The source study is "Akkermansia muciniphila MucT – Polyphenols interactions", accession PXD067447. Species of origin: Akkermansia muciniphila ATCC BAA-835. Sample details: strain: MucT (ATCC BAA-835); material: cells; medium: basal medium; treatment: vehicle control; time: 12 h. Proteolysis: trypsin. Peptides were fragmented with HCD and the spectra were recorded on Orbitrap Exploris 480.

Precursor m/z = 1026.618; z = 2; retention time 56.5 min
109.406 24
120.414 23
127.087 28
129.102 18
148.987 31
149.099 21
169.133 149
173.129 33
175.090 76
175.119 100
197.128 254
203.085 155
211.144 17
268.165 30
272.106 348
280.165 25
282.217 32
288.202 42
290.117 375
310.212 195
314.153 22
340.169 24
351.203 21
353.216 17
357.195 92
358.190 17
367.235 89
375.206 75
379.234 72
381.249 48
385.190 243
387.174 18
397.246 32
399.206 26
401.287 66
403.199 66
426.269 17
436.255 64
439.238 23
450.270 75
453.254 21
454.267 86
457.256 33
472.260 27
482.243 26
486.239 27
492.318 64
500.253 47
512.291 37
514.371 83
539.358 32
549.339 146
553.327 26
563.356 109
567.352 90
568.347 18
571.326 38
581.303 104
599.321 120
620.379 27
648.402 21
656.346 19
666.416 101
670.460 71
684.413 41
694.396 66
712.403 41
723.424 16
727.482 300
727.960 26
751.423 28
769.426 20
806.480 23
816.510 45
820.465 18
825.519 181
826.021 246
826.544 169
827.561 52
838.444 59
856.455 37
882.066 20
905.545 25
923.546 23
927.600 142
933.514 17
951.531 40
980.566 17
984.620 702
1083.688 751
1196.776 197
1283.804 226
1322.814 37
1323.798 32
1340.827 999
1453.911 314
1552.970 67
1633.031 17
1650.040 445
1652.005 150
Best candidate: AMSLPVIGSIVGTVGGVLLIR
How sure: 99%
Modified residues: none; Elemental formula: C93H166N24O25S; Explained intensity: 80%; Bonds covered: 18 of 20; Source protein: Uncharacterized protein (Amuc_0164, B2ULW4); Species: Akkermansia muciniphila
Assignments:
mz,ion
169.133,internal-PV-28
175.090,a2
175.119,y1
197.128,internal-PV
203.085,b2
211.144,internal-LP
272.106,b3-18
288.202,y2
290.117,b3
310.212,internal-LPV
367.235,internal-PVIG
375.206,a4
385.190,b4-18
397.246,internal-SLPV
401.287,y3
403.199,b4
454.267,internal-PVIGS
472.260,a5
482.243,b5-18
500.253,b5
514.371,y4
567.352,internal-PVIGSI
571.326,a6
599.321,b6
670.460,y6
684.413,a7
694.396,b7-18
712.403,b7
727.482,y7
751.423,b8-18
769.426,b8
816.510,y17-18^2
825.519,y17^2
826.021,y17^2 M+1
826.544,y8
838.444,b9-18
856.455,b9
882.066,y18^2
927.600,y9
951.531,b10-18
984.620,y10
1083.688,y11
1196.776,y12
1283.804,y13
1322.814,y14-18
1323.798,y14-17
1340.827,y14
1453.911,y15
1552.970,y16
1650.040,y17